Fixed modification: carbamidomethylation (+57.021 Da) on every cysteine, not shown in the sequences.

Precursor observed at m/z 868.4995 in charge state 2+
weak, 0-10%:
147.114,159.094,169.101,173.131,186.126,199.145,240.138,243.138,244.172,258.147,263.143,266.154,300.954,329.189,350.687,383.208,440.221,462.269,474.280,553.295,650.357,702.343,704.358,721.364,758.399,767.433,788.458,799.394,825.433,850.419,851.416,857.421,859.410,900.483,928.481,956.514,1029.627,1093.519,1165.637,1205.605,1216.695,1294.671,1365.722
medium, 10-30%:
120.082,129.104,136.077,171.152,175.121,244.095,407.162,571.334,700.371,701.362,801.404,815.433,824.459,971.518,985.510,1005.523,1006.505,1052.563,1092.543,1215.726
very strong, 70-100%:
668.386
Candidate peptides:
- LGSIAEIDLGVPPPVMK	99%
Modifications: none
Monoisotopic mass: 1734.9590 Da
Organism: Homo sapiens
Labelled peaks: 668.386 [y6] | 571.334 [y5] | 129.104 [y1-H2O] | 1052.563 [y10] | 824.459 [y8] | 258.147 [b3] | 1165.637 [b12] | 147.114 [y1] | 240.138 [b3-H2O] | 553.295 [b6-H2O] | 1365.722 [y13] | 474.280 [y4] | 767.433 [y7]

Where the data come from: organism=Homo sapiens. The sample: strain: HK-2; material: cells. The proteins had been digested by trypsin. Mass spectrometer: Q Exactive. Fragmentation method: HCD.